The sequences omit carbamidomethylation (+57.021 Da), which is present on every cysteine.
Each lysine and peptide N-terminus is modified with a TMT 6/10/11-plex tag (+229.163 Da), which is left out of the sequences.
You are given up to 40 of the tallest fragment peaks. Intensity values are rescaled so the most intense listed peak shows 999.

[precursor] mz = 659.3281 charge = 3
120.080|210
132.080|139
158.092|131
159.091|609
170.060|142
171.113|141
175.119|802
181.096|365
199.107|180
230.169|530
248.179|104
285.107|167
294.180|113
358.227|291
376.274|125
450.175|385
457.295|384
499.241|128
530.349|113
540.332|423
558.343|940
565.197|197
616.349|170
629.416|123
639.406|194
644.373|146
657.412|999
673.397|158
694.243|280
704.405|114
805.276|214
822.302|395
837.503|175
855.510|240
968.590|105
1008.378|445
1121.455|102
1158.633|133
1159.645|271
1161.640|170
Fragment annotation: 175.119 [y1], 450.175 [y3], 565.197 [y4], 694.243 [y5], 822.302 [y6], 1008.378 [y7], 1121.455 [y8], 358.227 [b2], 457.295 [b3], 558.343 [b4], 657.412 [b5], 855.510 [b7], 968.590 [b8], 158.092 [y1-17], 805.276 [y6-17], 540.332 [b4-18], 639.406 [b5-18], 837.503 [b7-18], 530.349 [a4], 629.416 [a5], 171.113 [internal AV], 181.096 [internal PT-18], 199.107 [internal PT], 159.091 [imm W], 230.169 [cleaved tag]
Rank 1: GAVTVPTLWQEDCDR, probability 99%
Mods: only the fixed ones; Calculated monoisotopic mass: 1974.9672 Da; Bond coverage: 11 of 14; Precursor neutral mass: 1974.962 Da; Residues whose order the peaks leave open: G1-A2, P6-T7, C13-D14

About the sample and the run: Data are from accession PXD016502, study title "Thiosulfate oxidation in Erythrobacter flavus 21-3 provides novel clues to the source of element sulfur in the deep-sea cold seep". Species: Qipengyuania flava. Cells lysed in 8 M urea with sonication, reduced, alkylated and digested with trypsin; TMT labelled; high-pH reversed-phase fractionation into 18 fractions; nanoLC-MS/MS on a Q Exactive Plus with an EASY-nLC 1000. The sample: strain: 21-3; genome: CP032228; material: cells; genotype: wild type; medium: 2216E marine broth in artificial seawater. Proteins were digested with trypsin. Acquisition: HCD on Q Exactive Plus.